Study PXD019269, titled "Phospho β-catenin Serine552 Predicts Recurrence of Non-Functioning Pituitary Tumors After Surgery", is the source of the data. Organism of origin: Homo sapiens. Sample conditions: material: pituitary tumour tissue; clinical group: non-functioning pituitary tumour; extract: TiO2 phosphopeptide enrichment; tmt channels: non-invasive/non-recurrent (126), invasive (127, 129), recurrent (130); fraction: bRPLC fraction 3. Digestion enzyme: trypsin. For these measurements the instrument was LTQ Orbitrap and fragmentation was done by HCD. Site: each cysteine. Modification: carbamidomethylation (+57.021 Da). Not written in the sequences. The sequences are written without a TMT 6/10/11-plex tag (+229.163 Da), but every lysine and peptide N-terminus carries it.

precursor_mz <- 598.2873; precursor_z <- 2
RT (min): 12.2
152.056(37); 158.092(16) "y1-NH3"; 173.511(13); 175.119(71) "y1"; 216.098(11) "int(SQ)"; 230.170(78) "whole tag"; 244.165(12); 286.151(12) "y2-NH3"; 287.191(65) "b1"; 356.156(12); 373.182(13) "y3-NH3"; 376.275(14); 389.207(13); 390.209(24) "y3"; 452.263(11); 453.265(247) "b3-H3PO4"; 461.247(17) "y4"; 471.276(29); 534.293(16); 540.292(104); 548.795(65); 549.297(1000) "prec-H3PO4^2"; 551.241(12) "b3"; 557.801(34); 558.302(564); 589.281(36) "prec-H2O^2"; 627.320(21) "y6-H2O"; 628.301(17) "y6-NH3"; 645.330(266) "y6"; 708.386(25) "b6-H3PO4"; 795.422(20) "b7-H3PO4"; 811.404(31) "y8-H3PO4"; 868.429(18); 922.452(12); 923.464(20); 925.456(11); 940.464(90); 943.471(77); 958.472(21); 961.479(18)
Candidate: GPS[Phospho]PSASQR
Assignment confidence: almost certain, 99%
Modified residues: phosphorylation on S3
Formula: C43[13C]4H80N14[15N]O19P
Theoretical neutral mass: 1194.5597 Da
Error: +0.3 ppm
Bond coverage: 5 of 8
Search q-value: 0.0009
Source protein: Structure-specific endonuclease subunit SLX4 (SLX4, Q8IY92)
Location: 599-607
Species: Homo sapiens